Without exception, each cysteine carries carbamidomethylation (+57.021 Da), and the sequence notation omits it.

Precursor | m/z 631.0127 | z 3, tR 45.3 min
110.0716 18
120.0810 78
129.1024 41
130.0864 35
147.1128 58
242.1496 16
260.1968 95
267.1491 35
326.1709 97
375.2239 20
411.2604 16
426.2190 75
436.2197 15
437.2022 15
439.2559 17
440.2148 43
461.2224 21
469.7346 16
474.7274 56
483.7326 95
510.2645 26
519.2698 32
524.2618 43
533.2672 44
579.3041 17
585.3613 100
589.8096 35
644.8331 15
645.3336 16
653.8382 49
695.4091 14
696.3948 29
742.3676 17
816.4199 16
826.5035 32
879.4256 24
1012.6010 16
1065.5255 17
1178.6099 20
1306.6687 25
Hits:
  [Carbamyl]-IHERYHSVLQPLDIK (99%)
PTMs: carbamylation on the N-terminus
Formula: C85H135N25O24
Monoisotopic mass: 1890.0112 Da
Share of listed intensity explained: 77%
Cleavages seen: 10 of 14
Species: Homo sapiens
Order taken from the database: I1-R4, P11-L12
Fragment ions:
110.0716 18 imm H
120.0810 78 ?
129.1024 41 a_1+
130.0864 35 y_1-NH3+
147.1128 58 y_1+
242.1496 16 int(LQ)
260.1968 95 y_2+
267.1491 35 ?
326.1709 97 int(PLD)
375.2239 20 y_3+
411.2604 16 ?
426.2190 75 ?
436.2197 15 ?
437.2022 15 ?
439.2559 17 int(PLDI)
440.2148 43 b_6++
461.2224 21 ?
469.7346 16 ?
474.7274 56 b_7-H2O++
483.7326 95 b_7++
510.2645 26 ?
519.2698 32 ?
524.2618 43 b_8-H2O++
533.2672 44 b_8++
579.3041 17 b_4+
585.3613 100 y_5+
589.8096 35 b_9++
644.8331 15 b_10-H2O++
645.3336 16 b_10-H2O++ iso1
653.8382 49 b_10++
695.4091 14 y_6-H2O+
696.3948 29 y_6-NH3+
742.3676 17 b_5+
816.4199 16 b_13++
826.5035 32 y_7+
879.4256 24 b_6+
1012.6010 16 y_9+
1065.5255 17 b_8+
1178.6099 20 b_9+
1306.6687 25 b_10+

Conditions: In terms of species, the sample is from Homo sapiens. Ion dissociation was performed by HCD.